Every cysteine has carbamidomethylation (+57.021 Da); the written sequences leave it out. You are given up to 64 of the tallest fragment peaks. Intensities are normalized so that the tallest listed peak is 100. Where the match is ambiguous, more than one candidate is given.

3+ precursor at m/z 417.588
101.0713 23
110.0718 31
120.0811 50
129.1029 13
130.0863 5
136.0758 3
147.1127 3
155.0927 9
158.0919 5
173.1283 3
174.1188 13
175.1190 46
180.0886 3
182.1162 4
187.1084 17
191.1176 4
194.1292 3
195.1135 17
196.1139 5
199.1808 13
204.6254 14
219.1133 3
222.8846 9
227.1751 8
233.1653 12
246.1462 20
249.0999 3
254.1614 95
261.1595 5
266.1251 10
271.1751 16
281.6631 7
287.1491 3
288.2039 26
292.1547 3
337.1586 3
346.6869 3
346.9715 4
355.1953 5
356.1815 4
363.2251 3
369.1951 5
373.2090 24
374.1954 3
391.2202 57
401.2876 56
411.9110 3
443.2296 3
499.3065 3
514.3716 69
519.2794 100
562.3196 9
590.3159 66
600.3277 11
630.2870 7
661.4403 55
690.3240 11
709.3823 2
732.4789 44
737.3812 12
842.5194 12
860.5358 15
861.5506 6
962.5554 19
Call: RPHQAFLILR
Chance of being right: 99%
Runners-up: none in contention
Formula: C58H95N19O12
Share of listed intensity explained: 80%
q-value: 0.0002
Measured neutral mass: 1249.742 Da
Marked peaks: 101.0713 is Imm-Q, 110.0718 is Imm-H, 120.0811 is Imm-F, 158.0919 is y1-NH3, 175.1190 is y1, 187.1084 is b3-H2O^2, 191.1176 is internal-AF-CO, 196.1139 is b3^2, 199.1808 is internal-LI-CO, 219.1133 is internal-AF, 227.1751 is internal-LI, 233.1653 is internal-FL-CO, 254.1614 is b2, 261.1595 is internal-FL, 266.1251 is internal-HQ, 271.1751 is y2-NH3, 287.1491 is b5-NH3^2, 288.2039 is y2, 363.2251 is a3, 369.1951 is b6^2, 373.2090 is b3-H2O, 374.1954 is b3-NH3, 391.2202 is b3, 401.2876 is y3, 411.9110 is precursor-NH3^3, 499.3065 is y8^2, 514.3716 is y4, 519.2794 is b4, 562.3196 is a5, 590.3159 is b5, 661.4403 is y5, 732.4789 is y6, 737.3812 is b6, 860.5358 is y7

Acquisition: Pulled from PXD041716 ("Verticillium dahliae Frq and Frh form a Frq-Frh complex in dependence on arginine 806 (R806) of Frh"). The material is from Verticillium dahliae JR2. Conditions of this sample: strain: JR2; material: mycelium; medium: simulated xylem medium; time: 2 days; extract: GFP pull-down eluate. The proteins were cleaved with trypsin. The mass spectrometer used for acquisition was Q Exactive HF. Fragment peaks have been charge-reduced to 1+ wherever their charge could be determined.